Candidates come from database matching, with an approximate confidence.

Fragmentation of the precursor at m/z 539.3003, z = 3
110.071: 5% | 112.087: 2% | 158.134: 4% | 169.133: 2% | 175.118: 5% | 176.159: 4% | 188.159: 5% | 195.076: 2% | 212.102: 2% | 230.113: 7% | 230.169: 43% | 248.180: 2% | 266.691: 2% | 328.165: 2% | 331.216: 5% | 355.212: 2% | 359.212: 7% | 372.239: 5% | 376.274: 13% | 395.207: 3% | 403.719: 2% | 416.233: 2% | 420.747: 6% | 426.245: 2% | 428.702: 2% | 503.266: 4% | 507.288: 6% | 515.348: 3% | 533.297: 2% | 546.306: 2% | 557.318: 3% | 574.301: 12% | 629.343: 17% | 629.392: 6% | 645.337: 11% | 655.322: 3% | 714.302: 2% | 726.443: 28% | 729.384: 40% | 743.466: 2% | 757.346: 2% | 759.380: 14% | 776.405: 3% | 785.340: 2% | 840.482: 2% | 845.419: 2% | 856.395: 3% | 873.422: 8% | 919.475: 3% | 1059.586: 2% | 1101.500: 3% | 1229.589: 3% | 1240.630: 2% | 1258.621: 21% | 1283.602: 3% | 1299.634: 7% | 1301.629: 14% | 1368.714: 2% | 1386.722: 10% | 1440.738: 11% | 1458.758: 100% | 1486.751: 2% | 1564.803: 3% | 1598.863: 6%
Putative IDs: {"(+229.16)-EGSAANNPNRK(+229.16)": "99%"}
PTMs: a TMT 6/10/11-plex tag on the N-terminus and a TMT 6/10/11-plex tag on K11; Monoisotopic mass: 1614.8844 Da; Intensity explained: 42%; Backbone bonds with an ion: 9 of 10; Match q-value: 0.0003; Organism: Nematostella vectensis; Order not shown by the fragments: P8-N9
Identified fragments:
* 376.27 = y1
* 266.69 = y2^2
* 743.47 = y4
* 372.24 = y4^2
* 557.32 = y8^2
* 629.34 = y10^2
* 359.21 = b1
* 416.23 = b2
* 503.27 = b3
* 574.30 = b4
* 645.34 = b5
* 759.38 = b6
* 873.42 = b7
* 515.35 = y2-17
* 629.39 = y3-17
* 726.44 = y4-17
* 840.48 = y5-17
* 420.75 = y5-17^2
* 856.40 = b7-17
* 331.22 = a1
* 546.31 = a4
* 533.30 = prec-18^3
* 212.10 = internal SAA-18
* 230.11 = internal SAA
* 112.09 = imm. R-17
* 230.17 = intact tag

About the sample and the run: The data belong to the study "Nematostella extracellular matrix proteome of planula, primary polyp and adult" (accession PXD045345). Derived from Nematostella vectensis. Experimental condition: material: decellularized mesoglea (extracellular matrix). enzyme=trypsin. Acquired on Q Exactive.